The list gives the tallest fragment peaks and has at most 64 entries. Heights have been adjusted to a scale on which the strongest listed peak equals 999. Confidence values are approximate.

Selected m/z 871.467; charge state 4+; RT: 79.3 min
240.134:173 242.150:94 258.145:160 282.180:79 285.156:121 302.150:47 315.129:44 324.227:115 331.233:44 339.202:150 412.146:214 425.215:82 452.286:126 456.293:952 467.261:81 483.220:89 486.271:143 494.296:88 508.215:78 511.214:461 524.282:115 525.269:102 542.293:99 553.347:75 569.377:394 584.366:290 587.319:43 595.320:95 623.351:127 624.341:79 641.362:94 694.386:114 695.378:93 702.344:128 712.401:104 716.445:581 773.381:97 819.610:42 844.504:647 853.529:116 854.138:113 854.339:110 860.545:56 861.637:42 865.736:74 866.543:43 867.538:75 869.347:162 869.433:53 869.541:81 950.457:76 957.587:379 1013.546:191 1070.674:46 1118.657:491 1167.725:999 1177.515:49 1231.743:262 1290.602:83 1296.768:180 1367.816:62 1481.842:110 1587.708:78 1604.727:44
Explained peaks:
240.134: b3-H2O
242.150: int LQ
258.145: b3
282.180: int PLA
285.156: int VNA
302.150: int PGF
315.129: int NAE
324.227: int PIL
339.202: b4-H2O
452.286: int PILQ
456.293: y4
486.271: int QFIP
524.282: b6-H2O
525.269: b6-NH3
542.293: b6
569.377: y5
584.366: y10^2
587.319: int PGFIAT
623.351: b7-H2O
624.341: b7-NH3
641.362: b7
694.386: b8-H2O
695.378: b8-NH3
712.401: b8
716.445: y6
844.504: y7
957.587: y8
1013.546: b11
1070.674: y9
1167.725: y10
1296.768: y11
1367.816: y12
1481.842: y13
Interpretation: GVTVNAVAPGFIATDMTENLNAEPILQFIPLAR (confidence 90%)
Modifications: none
Calculated monoisotopic mass: 3481.8279 Da
Intensity explained: 66%
Bond coverage: 15 of 32
Protein match: 3-oxoacyl-[acyl-carrier-protein] reductase (fabG, P73574)
Taxon: Synechocystis sp.
Order taken from the database: G1-T3, V4-A6, P9-F11, I12-L20, P30-R33

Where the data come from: Sampled organism(s): Synechocystis sp. PCC 6803 substr. GT-I. Conditions of this sample: strain: PCC 6803 substrain GT-I; material: cells; medium: BG-11; setting: turbidostat photobioreactor, artificial day-night light regime, 7% CO2. Protein digestion was performed with trypsin. Instrument: Q Exactive HF; fragmentation: HCD.